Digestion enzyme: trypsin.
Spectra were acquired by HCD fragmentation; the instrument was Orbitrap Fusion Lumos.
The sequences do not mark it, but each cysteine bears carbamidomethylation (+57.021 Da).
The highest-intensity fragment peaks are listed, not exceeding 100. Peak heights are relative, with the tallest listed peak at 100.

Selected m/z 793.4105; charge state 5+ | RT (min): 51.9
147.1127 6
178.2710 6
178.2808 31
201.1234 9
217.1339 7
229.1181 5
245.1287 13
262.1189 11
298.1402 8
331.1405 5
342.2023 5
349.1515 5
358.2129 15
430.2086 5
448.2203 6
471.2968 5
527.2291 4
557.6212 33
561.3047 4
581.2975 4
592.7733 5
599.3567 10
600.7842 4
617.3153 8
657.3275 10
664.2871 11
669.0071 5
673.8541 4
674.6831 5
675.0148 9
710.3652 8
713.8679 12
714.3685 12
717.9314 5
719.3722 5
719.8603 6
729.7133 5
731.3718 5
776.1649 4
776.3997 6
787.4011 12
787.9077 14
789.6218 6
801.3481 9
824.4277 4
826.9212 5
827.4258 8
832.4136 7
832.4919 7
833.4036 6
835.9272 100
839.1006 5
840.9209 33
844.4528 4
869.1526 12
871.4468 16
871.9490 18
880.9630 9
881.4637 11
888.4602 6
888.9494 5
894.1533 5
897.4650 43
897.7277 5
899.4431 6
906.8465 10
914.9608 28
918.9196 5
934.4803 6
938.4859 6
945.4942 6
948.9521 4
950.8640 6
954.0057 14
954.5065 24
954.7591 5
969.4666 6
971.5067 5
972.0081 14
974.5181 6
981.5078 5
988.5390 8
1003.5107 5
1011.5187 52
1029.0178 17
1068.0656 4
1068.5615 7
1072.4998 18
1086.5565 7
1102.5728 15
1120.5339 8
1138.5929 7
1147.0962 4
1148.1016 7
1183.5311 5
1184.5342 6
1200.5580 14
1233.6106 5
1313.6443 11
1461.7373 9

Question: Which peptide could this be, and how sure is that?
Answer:
1. FNSVIPVRSGHEDLELLDLSAPFLIQGTIHHYGCK (firm)

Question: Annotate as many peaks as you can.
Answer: y1 (147.1127); y4 (527.2291); y5 (664.2871); y6 (801.3481); y9 (1072.4998); y10 (1200.5580); y10^2 (600.7842); y11 (1313.6443); y11^2 (657.3275); y12^2 (713.8679); y13^2 (787.4011); y14^2 (835.9272); y14^3 (557.6212); y15^2 (871.4468); y15^3 (581.2975); y16^2 (914.9608); y17^2 (971.5067); y18^2 (1029.0178); y29^3 (1102.5728); b2 (262.1189); b3 (349.1515); b4 (448.2203); b5 (561.3047); b13^2 (719.8603); b14^2 (776.3997); b15^2 (840.9209); b16^2 (897.4650); b17^2 (954.0057); b18^2 (1011.5187); b18^3 (674.6831); b19^2 (1068.0656); b21^2 (1147.0962); y10-NH3 (1183.5311); y14-H2O^2 (826.9212); b3-H2O (331.1405); b4-H2O (430.2086); b15-NH3^2 (832.4136); b16-H2O^2 (888.4602); b16-NH3^2 (888.9494); b17-NH3^2 (945.4942); b21-NH3^2 (1138.5929); int. LS (201.1234); int. PF-CO (217.1339); int. DL (229.1181); int. PF (245.1287); int. LLD (342.2023); int. PFL (358.2129); int. PFLI (471.2968); int. PFLIQ (599.3567); b18^3 isotope (675.0148); y12^2 isotope (714.3685); y13^2 isotope (787.9077); y14-H2O^2 isotope (827.4258); y15^2 isotope (871.9490); b17^2 isotope (954.5065); b19^2 isotope (1068.5615); y10-NH3 isotope (1184.5342)